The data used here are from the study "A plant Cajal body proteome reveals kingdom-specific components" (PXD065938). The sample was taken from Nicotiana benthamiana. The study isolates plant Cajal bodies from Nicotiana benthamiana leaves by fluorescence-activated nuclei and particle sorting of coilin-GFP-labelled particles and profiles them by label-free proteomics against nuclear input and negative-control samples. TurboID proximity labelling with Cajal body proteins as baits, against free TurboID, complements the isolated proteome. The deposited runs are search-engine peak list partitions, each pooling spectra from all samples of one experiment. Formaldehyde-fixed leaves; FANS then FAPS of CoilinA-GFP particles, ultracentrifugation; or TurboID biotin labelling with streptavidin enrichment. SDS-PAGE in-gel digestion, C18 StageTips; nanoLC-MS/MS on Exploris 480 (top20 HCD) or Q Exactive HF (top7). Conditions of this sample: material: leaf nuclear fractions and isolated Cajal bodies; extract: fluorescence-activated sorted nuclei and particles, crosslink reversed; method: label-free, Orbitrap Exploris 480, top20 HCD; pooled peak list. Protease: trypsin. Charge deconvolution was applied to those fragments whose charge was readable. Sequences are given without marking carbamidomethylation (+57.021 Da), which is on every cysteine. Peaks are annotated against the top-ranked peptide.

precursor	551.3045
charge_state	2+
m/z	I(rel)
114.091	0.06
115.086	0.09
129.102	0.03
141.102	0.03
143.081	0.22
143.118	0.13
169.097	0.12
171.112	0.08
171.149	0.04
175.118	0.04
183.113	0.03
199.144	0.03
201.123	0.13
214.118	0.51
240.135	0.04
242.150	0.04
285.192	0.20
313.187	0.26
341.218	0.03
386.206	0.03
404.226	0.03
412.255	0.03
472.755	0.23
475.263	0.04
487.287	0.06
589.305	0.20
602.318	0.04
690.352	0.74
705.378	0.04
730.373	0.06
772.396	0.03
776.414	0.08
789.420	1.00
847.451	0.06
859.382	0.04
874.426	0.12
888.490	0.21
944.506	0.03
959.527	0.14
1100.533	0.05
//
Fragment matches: 115.086 a2; 143.081 b2; 143.118 int AV-CO; 171.112 int AV; 171.149 int VV-CO; 175.118 y1; 183.113 int VT-H2O; 199.144 int VV; 201.123 int VT; 214.118 b3; 242.150 int AAV; 285.192 a4; 313.187 b4; 341.218 int AAVV; 386.206 y7-H2O++; 404.226 y3; 412.255 b5; 475.263 y4; 589.305 y5; 690.352 y6; 772.396 y7-NH3; 789.420 y7; 888.490 y8; 959.527 y9
Proposed peptide: AAAVVTNAQTR 0.99
Molecular formula: C45H80N16O16
Monoisotopic mass: 1100.5938 Da
Mass error: +0.6 ppm
Intensity explained: 80%
Cleavages seen: 8 of 10
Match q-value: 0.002
Measured neutral mass: 1100.594 Da
Cleavage: one end was not made by the enzyme
Stretches of unproven order: Q9-T10